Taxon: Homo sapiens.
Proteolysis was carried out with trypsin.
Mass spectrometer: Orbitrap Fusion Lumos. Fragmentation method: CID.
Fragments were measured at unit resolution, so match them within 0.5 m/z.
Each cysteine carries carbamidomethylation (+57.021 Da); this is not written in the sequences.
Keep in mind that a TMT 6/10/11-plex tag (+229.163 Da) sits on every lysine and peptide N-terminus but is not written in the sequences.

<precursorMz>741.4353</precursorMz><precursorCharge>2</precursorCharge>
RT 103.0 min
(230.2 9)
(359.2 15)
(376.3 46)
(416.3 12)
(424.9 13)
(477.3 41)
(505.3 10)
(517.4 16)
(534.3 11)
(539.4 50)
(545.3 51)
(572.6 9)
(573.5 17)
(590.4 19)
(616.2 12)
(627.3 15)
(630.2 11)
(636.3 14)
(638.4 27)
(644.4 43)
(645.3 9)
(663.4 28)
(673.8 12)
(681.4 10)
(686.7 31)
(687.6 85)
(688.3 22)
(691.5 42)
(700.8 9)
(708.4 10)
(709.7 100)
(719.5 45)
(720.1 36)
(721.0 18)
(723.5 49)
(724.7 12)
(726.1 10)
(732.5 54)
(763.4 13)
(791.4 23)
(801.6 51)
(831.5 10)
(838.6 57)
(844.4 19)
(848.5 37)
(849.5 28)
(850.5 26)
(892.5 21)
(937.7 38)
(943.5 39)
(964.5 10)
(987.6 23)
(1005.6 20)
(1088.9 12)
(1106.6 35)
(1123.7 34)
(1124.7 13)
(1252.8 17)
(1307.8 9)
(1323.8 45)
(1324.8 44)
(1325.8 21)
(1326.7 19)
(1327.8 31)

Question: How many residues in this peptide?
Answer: The peptide has 9 residues.

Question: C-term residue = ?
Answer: That is lysine (K).

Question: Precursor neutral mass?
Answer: 1480.856 Da = 2 × (m/z − 1.00728).

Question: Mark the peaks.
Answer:
y1 +K	376.3
y2 +T	477.3
y3 +L	590.4
y4 +T	691.5
y5 +F	838.6
y6 +V	937.7
y8 +GE	1123.7
b1 +E	359.2
b2 +G	416.3
b3 +E	545.3
b4 +V	644.4
b5 +F	791.4
b6 +T	892.5
b7 +L	1005.6
b8 +T	1106.6
y3-NH3	573.5
b7-H2O	987.6
a3	517.4
precursor-H2O++	732.5
b4 13C	645.3
y8 13C	1124.7

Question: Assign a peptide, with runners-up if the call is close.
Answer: EGEVFTLTK, 99%